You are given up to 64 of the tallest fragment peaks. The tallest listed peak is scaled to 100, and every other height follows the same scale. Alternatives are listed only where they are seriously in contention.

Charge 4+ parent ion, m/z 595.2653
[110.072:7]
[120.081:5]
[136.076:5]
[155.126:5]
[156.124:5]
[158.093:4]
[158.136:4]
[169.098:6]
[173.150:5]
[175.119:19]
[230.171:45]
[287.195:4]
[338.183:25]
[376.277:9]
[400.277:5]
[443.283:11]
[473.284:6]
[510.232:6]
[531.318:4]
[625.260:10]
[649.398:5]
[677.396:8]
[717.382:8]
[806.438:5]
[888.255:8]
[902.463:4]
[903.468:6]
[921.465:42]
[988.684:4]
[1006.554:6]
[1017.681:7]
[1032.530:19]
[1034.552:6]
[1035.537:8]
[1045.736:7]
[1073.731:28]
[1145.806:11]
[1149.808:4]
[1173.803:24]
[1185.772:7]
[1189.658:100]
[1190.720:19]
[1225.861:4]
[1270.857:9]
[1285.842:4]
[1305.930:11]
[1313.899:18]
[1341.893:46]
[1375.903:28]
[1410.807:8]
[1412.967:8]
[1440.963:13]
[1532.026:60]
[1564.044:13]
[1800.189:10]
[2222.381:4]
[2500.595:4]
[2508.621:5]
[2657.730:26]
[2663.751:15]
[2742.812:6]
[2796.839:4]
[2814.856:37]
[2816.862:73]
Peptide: [TMT6plex]-NVPHEDIC[Carbamidomethyl]EDSDIDGDYR
Match probability: 0.99
Molecular formula: C95[13C]4H149N26[15N]O39S | Monoisotopic mass: 2377.0331 Da | Matched intensity: 22% | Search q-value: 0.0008 | Precursor neutral mass: 2377.032 Da
Fragment ions:
110.07 → imm. H
136.08 → imm. Y
158.09 → y1-NH3+
175.12 → y1+
230.17 → intact tag
338.18 → y2+
443.28 → b2+
510.23 → y4+
625.26 → y5+
649.40 → a4+
677.40 → b4+
806.44 → b5+
921.47 → b6+
1006.55 → a7+
1034.55 → b7+

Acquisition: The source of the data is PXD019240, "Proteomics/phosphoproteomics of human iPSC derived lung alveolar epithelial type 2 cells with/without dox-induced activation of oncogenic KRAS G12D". Organism of origin: Homo sapiens. Recorded for this sample: strain: iPSC line with NKX2-1 GFP and SFTPC tdTomato reporters; material: iPSC-derived alveolar epithelial type 2 cells; genotype: doxycycline-inducible KRAS G12D in AAVS1; extract: whole proteome; tmt mix: doxycycline vs vehicle. Proteolytic enzyme: trypsin. Note that the instrument was Q Exactive HF-X. Multiply charged fragments may be listed at their singly charged m/z, since the data were charge-deconvoluted.